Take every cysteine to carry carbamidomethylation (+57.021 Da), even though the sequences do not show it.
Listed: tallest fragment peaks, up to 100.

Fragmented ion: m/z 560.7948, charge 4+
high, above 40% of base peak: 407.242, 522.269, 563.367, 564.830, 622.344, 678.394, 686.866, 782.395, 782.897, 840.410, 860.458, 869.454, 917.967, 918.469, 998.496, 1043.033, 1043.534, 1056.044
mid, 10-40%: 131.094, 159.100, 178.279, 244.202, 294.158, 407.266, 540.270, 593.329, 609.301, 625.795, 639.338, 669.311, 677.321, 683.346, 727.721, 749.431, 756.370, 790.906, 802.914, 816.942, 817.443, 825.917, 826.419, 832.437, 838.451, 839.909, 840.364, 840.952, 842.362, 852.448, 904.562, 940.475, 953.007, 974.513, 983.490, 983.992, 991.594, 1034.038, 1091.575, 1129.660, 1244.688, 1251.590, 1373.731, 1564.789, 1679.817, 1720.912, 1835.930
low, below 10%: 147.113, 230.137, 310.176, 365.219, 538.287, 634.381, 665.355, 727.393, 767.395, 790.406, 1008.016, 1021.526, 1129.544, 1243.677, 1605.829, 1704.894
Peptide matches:
* IIYRDLISHDELFSDIYK | 0.99
Molecular formula: C104H158N24O31; Monoisotopic mass: 2239.1525 Da; Error: -1.1 ppm; Bonds covered: 15 of 17; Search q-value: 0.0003; From protein: Translationally-controlled tumor protein (Tpt1, P63028); Location: 2-19; Precursor neutral mass: 2239.150 Da; Residues the ladder does not order: none
Marked peaks: c9 2+ 564.83; c14 2+ 860.46; z4 522.27; c17 2+ 1056.04; c10 2+ 622.34; z14 2+ iso1 840.41; c15 2+ iso1 918.47; c4 563.37; c11 2+ 686.87; c5 678.39; z8 998.50; z13 2+ iso1 782.90; c15 2+ 917.97; z7 869.45; z3 407.24; z13 2+ 782.40; z14 2+ 839.91; z11 2+ 669.31; z10 2+ 625.80; c8 991.59; c7 904.56; z1 131.09; c3 407.27; c13 2+ iso1 817.44; z13+H 1564.79; z5 609.30; c16 2+ 974.51; c13 2+ 816.94; z2 294.16; z14+H 1679.82; z6 756.37; c10 iso1 1244.69; z10+H 1251.59; z15+H 1835.93; c2 244.20; y4 538.29; y1 147.11; c10 1243.68; y2 310.18; y9 1129.54

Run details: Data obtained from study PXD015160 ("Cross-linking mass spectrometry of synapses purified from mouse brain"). The sample material stems from Mus musculus. Synaptosomes cross-linked with 1 mM DSSO, urea denaturation, DTT/iodoacetamide, Lys-C and trypsin digestion, C18 desalting, SCX fractionation; C18 reversed-phase LC, Orbitrap Fusion CID-MS2-MS3-ETD-MS2. Experimental condition: material: hippocampal synaptosomes; treatment: DSSO cross-linking. Cleaved with trypsin. Fragmentation: ETD; instrument: LTQ Orbitrap.